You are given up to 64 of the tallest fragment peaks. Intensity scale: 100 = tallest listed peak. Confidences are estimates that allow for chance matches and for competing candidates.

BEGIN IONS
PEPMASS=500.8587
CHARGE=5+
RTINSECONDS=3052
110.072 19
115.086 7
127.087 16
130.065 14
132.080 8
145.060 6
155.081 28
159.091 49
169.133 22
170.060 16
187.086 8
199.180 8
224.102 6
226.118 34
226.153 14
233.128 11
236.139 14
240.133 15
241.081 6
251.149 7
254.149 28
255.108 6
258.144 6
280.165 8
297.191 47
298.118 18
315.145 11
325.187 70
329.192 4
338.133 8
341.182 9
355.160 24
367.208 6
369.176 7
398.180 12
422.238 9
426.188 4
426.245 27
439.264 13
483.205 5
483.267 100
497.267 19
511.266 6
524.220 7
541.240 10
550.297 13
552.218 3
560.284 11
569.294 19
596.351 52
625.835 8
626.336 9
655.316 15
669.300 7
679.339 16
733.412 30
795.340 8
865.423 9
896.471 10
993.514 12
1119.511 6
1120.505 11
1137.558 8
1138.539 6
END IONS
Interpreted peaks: 329.192 (y3) | 426.245 (y4) | 483.267 (y5) | 596.351 (y6) | 733.412 (y7) | 367.208 (y7++) | 896.471 (y8) | 993.514 (y9) | 497.267 (y9++) | 569.294 (y11++) | 625.835 (y12++) | 155.081 (b2) | 254.149 (b3) | 325.187 (b4) | 422.238 (b5) | 550.297 (b6) | 679.339 (b7) | 865.423 (b8) | 560.284 (y11-H2O++) | 236.139 (b3-H2O) | 1119.511 (b11-H2O) | 1120.505 (b11-NH3) | 127.087 (a2) | 226.153 (a3) | 297.191 (a4) | 145.060 (GS internal) | 226.118 (PQ internal) | 240.133 (GSL-H2O internal) | 251.149 (HL internal) | 258.144 (GSL internal) | 315.145 (WQ internal) | 355.160 (PQE internal) | 398.180 (PYH internal) | 511.266 (PYHL internal) | 541.240 (PQEW internal) | 669.300 (PQEWQ internal) | 110.072 (immonium H) | 159.091 (immonium W) | 626.336 (y12++ isotope)
Assignment: GPVAPQEWQGSLLGSPYHLGPGPR
Conf.: very high
Mods: none
Monoisotopic mass: 2499.2659 Da
Mass error: -3.5 ppm
Bond coverage: 16 of 23
Protein match: Transferrin receptor protein 2 (TFR2, Q9UP52)
Protein positions: 373-396
Organism: Homo sapiens
Stretches of unproven order: G1-P2, Q9-L12, G14-S15, G22-R24

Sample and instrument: Species sampled: Homo sapiens. The peptides come from proteins digested with trypsin. Fragmentation = HCD.